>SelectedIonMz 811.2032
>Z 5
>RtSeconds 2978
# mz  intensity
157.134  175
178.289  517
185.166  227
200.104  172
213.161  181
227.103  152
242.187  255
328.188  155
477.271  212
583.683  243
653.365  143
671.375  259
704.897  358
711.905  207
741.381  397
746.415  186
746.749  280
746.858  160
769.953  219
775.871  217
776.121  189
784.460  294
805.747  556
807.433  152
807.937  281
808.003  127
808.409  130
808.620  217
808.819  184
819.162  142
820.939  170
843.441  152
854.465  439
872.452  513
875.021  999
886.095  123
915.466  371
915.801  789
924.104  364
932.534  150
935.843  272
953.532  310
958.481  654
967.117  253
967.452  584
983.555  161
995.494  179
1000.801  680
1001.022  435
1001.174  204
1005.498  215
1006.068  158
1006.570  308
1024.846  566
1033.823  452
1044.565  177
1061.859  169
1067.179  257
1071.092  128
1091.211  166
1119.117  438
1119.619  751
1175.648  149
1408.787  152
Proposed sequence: LVDVAQDLVVTEDDC[+57.0215]GTHE[+14.0157]GIMMTPVIEGGDVKEPLR, 15%; else LVDVAQDLVVTE[+14.0157]DDC[+57.0215]GTHEGIMMTPVIEGGDVKEPLR, 15%; else LVDVAQDLVVTED[+14.0157]DC[+57.0215]GTHEGIMMTPVIEGGDVKEPLR, 5%; else LVDVAQDLVVTEDD[+14.0157]C[+57.0215]GTHEGIMMTPVIEGGDVKEPLR, 5%; else another sequence or form, 60%
Localization is not certain.
Fragment annotation, taking the likeliest candidate: 1408.787 is y13, 704.897 is y13(2+), 820.939 is y15(2+) +MT, 924.104 is y25(3+), 967.117 is y26(3+) +E, 1000.801 is y27(3+) +T, 1033.823 is y28(3+) +V, 213.161 is b2 +LV, 328.188 is b3 +D, 741.381 is b7, 854.465 is b8 +L, 953.532 is b9 +V, 746.415 is y14-H2O(2+), 185.166 is a2, 967.452 is y26(3+) 13C

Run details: Origin (species): Escherichia coli. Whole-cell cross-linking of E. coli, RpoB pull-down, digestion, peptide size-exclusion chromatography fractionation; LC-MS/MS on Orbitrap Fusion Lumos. Conditions of this sample: fraction: peptide SEC fraction 5. Peptides were generated by digestion with trypsin. Fragmentation by HCD; spectra measured on Orbitrap Fusion Lumos.